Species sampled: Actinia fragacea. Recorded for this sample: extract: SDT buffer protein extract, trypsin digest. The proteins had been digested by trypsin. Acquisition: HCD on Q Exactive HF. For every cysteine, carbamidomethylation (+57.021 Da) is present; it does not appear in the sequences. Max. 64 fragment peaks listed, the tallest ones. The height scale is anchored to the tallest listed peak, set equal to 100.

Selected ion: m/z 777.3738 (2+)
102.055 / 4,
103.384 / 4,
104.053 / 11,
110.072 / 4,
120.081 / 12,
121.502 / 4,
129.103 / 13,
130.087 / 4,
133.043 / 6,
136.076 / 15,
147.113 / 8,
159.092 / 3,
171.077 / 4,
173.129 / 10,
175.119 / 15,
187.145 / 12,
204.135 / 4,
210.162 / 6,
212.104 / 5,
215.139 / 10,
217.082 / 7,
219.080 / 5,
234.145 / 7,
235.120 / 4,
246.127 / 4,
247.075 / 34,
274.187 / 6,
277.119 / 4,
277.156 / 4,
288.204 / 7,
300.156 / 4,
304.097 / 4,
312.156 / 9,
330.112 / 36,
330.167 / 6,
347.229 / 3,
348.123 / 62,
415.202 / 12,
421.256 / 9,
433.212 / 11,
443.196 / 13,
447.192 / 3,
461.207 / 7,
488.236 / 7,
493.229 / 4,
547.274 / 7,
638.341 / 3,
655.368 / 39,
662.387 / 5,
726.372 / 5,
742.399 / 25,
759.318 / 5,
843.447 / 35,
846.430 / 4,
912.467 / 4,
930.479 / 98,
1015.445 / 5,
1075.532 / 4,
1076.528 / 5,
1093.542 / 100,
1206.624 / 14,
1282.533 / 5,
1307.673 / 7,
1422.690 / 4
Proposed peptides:
#1 MDTLYSTSPHFVR - high
PTMs: none
Calculated monoisotopic mass: 1552.7344 Da
Mass error: -0.9 ppm
Matched intensity: 80%
Backbone bonds with an ion: 11 of 12
Protein: Myosin heavy chain, striated muscle-like isoform X1 (LOC116299520, A0A6P8IE54)
Measured neutral mass: 1552.733 Da
Peptide ends: one end was not made by the enzyme
Order taken from the database: P9-H10
Peak assignments:
102.055 / 4 "?",
103.384 / 4 "?",
104.053 / 11 "M immonium",
110.072 / 4 "H immonium",
120.081 / 12 "F immonium",
121.502 / 4 "?",
129.103 / 13 "?",
130.087 / 4 "?",
133.043 / 6 "?",
136.076 / 15 "Y immonium",
147.113 / 8 "?",
159.092 / 3 "?",
171.077 / 4 "?",
173.129 / 10 "?",
175.119 / 15 "y1",
187.145 / 12 "int. TL-CO",
204.135 / 4 "?",
210.162 / 6 "?",
212.104 / 5 "?",
215.139 / 10 "int. TL",
217.082 / 7 "int. DT",
219.080 / 5 "a2",
234.145 / 7 "?",
235.120 / 4 "int. PH",
246.127 / 4 "?",
247.075 / 34 "b2",
274.187 / 6 "y2",
277.119 / 4 "?",
277.156 / 4 "int. LY",
288.204 / 7 "?",
300.156 / 4 "?",
304.097 / 4 "?",
312.156 / 9 "int. DTL-H2O",
330.112 / 36 "b3-H2O",
330.167 / 6 "int. DTL",
347.229 / 3 "?",
348.123 / 62 "b3",
415.202 / 12 "?",
421.256 / 9 "y3",
433.212 / 11 "a4",
443.196 / 13 "b4-H2O",
447.192 / 3 "?",
461.207 / 7 "b4",
488.236 / 7 "?",
493.229 / 4 "int. DTLY",
547.274 / 7 "y9^2+",
638.341 / 3 "y5-NH3",
655.368 / 39 "y5",
662.387 / 5 "?",
726.372 / 5 "?",
742.399 / 25 "y6",
759.318 / 5 "?",
843.447 / 35 "y7",
846.430 / 4 "?",
912.467 / 4 "y8-H2O",
930.479 / 98 "y8",
1015.445 / 5 "?",
1075.532 / 4 "y9-H2O",
1076.528 / 5 "y9-H2O isotope",
1093.542 / 100 "y9",
1206.624 / 14 "y10",
1282.533 / 5 "?",
1307.673 / 7 "y11",
1422.690 / 4 "y12"